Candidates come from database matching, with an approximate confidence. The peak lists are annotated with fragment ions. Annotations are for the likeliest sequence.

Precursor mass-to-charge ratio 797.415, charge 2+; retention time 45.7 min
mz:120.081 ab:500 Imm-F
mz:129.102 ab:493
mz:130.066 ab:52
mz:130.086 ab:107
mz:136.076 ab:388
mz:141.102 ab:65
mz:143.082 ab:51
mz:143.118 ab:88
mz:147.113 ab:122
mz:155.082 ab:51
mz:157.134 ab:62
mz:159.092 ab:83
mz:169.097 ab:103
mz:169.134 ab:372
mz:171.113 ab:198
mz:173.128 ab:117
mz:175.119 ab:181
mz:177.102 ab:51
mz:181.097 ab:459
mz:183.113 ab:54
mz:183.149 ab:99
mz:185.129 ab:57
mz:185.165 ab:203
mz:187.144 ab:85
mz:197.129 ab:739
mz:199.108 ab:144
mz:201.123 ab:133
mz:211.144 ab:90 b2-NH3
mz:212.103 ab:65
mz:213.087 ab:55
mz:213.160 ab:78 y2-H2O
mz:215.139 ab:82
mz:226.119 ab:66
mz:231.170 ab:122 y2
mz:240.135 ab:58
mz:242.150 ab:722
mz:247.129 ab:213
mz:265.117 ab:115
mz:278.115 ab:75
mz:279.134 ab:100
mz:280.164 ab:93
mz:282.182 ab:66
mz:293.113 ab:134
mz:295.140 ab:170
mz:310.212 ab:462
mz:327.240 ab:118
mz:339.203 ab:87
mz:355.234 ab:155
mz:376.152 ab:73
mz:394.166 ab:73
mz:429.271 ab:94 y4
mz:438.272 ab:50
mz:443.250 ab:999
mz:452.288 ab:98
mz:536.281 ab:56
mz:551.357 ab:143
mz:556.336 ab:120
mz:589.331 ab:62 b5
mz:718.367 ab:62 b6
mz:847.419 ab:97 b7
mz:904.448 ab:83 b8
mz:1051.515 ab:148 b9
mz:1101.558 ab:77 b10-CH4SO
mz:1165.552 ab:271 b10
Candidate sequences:
* KVTLM(+15.99)EEGFNPTVI, fairly high, 85%
* none of these, very low, 15%
Mods: oxidation on M5
Calculated monoisotopic mass: 1592.8120 Da
Intensity explained: 16%
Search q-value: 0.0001
From protein: Long-chain fatty acid transport protein 2 (Slc27a2, O35488)
Location: 575-588
Cleavage: one end was not made by the enzyme

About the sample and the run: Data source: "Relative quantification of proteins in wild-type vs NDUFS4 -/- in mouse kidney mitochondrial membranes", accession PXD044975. Origin (species): Mus musculus. Experimental condition: material: kidney mitochondrial membranes; genotype: Ndufs4 knockout (-/-); health: Leigh syndrome model; time: age 4-5 weeks. Digestion was done with trypsin. Measured on Q Exactive HF (HCD).